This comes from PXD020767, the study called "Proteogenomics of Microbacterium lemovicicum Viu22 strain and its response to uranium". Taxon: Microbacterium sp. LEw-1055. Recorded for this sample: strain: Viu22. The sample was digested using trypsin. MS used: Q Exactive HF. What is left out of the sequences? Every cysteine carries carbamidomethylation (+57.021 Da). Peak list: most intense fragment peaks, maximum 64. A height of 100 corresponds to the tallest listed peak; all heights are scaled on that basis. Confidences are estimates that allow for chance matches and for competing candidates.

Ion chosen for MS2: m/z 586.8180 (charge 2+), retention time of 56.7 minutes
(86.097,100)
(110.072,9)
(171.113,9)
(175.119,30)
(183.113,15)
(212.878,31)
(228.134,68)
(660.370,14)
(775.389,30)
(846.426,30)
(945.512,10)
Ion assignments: 175.119: y1, 660.370: y6, 775.389: y7, 846.426: y8, 945.512: y9, 228.134: b2, 171.113: internal-VA, 86.097: imm L/I
Leading candidate: LNVADAATLER (0.99)
Elemental formula: C49H85N15O18; Precursor mass error: +1.5 ppm; Intensity explained: 84%; Bond coverage: 5 of 10